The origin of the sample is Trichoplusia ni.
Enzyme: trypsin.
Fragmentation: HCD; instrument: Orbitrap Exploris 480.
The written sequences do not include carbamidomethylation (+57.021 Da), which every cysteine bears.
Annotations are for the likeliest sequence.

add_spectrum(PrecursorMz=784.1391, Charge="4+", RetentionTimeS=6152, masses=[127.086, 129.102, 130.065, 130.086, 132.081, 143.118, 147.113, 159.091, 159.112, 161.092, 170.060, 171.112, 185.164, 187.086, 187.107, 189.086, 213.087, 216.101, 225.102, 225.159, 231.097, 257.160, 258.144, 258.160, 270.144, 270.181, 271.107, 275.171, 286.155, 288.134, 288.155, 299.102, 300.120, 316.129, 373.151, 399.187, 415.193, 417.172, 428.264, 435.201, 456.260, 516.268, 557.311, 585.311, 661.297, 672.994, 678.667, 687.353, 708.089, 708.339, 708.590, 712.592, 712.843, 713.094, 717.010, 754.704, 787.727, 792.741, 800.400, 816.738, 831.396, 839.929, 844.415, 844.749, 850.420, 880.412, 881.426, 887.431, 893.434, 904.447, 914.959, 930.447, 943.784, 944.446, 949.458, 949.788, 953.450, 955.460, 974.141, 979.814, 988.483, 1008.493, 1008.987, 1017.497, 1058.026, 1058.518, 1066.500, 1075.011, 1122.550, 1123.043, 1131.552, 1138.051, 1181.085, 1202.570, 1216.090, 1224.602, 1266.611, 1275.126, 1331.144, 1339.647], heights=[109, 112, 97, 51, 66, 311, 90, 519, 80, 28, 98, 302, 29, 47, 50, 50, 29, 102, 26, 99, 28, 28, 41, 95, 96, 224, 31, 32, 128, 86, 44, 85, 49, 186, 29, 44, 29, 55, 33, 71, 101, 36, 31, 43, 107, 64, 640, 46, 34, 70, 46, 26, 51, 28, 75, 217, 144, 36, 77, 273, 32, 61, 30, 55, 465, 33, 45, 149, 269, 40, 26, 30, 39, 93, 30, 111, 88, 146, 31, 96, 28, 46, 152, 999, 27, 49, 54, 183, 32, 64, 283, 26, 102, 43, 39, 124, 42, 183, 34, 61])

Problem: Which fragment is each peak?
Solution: {"147.113": "y1", "275.171": "y2", "435.201": "y3", "661.297": "y5", "839.929": "y14++", "904.447": "y15++", "1017.497": "y17++", "678.667": "y17+++", "1075.011": "y18++", "717.010": "y18+++", "1131.552": "y19++", "754.704": "y19+++", "1181.085": "y20++", "787.727": "y20+++", "1224.602": "y21++", "816.738": "y21+++", "1275.126": "y22++", "850.420": "y22+++", "1339.647": "y23++", "893.434": "y23+++", "955.460": "y24+++", "988.483": "y25+++", "171.112": "b2", "270.181": "b3", "456.260": "b4", "129.102": "y1-H2O", "130.086": "y1-NH3", "257.160": "y2-H2O", "258.144": "y2-NH3", "1008.493": "y17-H2O++", "1008.987": "y17-NH3++", "1066.500": "y18-NH3++", "1122.550": "y19-H2O++", "1123.043": "y19-NH3++", "1216.090": "y21-NH3++", "1266.611": "y22-NH3++", "1331.144": "y23-NH3++", "143.118": "a2", "428.264": "a4", "159.112": "int(SV-CO)", "161.092": "int(TS-CO)", "187.107": "int(SV)", "189.086": "int(TS)", "213.087": "int(DP)", "231.097": "int(ET)", "258.160": "int(VW-CO)", "270.144": "int(TSV-H2O)", "286.155": "int(VW)", "288.134": "int(WE-CO)", "288.155": "int(TSV)", "316.129": "int(WE)", "159.091": "immonium W"}

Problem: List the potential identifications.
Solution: GLVWETSVLDPEEGIRFRGMSIPECQK, very high

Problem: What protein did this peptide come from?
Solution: Citrate synthase (LOC113496076, A0A7E5VS57), residues 79 to 105.

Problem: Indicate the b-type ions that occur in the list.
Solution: b2, b3 and b4.

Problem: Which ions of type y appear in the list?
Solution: y1, y2, y3, y5, y14, y15, y17, y18, y19, y20, y21, y22, y23, y24 and y25.